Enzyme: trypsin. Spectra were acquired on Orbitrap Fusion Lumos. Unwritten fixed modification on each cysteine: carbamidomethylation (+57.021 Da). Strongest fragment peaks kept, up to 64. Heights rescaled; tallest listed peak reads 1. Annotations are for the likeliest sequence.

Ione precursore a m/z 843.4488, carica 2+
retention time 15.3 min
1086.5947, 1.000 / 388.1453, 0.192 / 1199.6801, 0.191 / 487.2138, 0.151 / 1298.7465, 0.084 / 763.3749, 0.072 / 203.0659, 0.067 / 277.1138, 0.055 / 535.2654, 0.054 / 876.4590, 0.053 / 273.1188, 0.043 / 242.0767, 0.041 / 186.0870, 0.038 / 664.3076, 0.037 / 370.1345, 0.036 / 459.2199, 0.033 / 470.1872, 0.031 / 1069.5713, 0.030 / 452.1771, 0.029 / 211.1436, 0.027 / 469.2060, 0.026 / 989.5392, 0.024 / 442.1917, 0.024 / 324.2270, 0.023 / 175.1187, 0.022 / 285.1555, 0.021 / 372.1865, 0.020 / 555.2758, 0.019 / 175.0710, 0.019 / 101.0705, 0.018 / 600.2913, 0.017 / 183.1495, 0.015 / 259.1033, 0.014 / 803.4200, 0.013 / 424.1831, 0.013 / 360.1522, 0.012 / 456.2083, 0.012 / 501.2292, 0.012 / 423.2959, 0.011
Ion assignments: Q immonium = 101.0705, a2 = 175.0710, y1 = 175.1187, internal IP-CO = 183.1495, internal GQ = 186.0870, b2 = 203.0659, internal IP = 211.1436, b3-H2O = 242.0767, internal SGQ = 273.1188, internal GQV = 285.1555, internal IPL = 324.2270, a4 = 360.1522, b4-H2O = 370.1345, internal SGQV = 372.1865, b4 = 388.1453, internal VIPL = 423.2959, a5 = 459.2199, b5-H2O = 469.2060, b5-NH3 = 470.1872, b5 = 487.2138, y4 = 535.2654, y5 = 664.3076, y6 = 763.3749, y7 = 876.4590, y8 = 989.5392, y9-NH3 = 1069.5713, y9 = 1086.5947, y10 = 1199.6801, y11 = 1298.7465
Potential peptides:
1. DSGQVIPLIVESCIR (confidence 0.99)
Modified residues: only the fixed ones
Formula: C72H124N20O24S
Calculated monoisotopic mass: 1684.8818 Da
Matched intensity: 92%
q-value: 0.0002
Precursor neutral mass: 1684.883 Da